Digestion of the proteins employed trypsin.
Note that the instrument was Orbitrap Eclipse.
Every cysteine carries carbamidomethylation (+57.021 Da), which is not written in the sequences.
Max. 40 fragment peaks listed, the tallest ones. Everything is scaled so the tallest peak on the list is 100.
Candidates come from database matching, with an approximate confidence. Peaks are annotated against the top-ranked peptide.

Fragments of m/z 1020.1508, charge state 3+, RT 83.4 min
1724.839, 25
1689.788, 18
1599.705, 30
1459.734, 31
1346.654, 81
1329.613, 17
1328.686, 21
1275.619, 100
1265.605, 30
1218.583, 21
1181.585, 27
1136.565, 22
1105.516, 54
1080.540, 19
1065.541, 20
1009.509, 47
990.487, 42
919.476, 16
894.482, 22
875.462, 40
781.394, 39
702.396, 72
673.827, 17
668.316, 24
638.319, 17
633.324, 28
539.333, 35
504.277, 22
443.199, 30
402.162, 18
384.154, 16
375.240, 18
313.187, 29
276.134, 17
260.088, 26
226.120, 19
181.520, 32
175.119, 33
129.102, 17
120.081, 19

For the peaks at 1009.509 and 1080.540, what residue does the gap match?
The separation is 71.031, consistent with alanine (A) at residue mass 71.037.

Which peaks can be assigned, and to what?
175.119 -> y1 +R | 375.240 -> y3 +SI | 504.277 -> y4 +E | 633.324 -> y5 +E | 875.462 -> y7 +NK | 990.487 -> y8 +D | 1105.516 -> y9 +D | 1218.583 -> y10 +L | 1275.619 -> y11 +G | 638.319 -> y11 2+ | 1346.654 -> y12 +A | 673.827 -> y12 2+ | 1459.734 -> y13 +L | 1689.788 -> y15 +DD | 443.199 -> b4 | 668.316 -> b7 +PGA | 781.394 -> b8 +L | 894.482 -> b9 +L | 1009.509 -> b10 +D | 1080.540 -> b11 +A | 1181.585 -> b12 +T | 1599.705 -> b16 | 1329.613 -> y12-NH3 | 226.120 -> int(PGA)

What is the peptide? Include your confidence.
GNRDPGALLDATGMDDLAGLDDNKEESIR (confident)

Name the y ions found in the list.
y1, y3, y4, y5, y7, y8, y9, y10, y11, y12, y13 and y15.

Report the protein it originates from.
Kinesin heavy chain, putative (TGME49_273560, A0A125YU28), residues 5 to 33.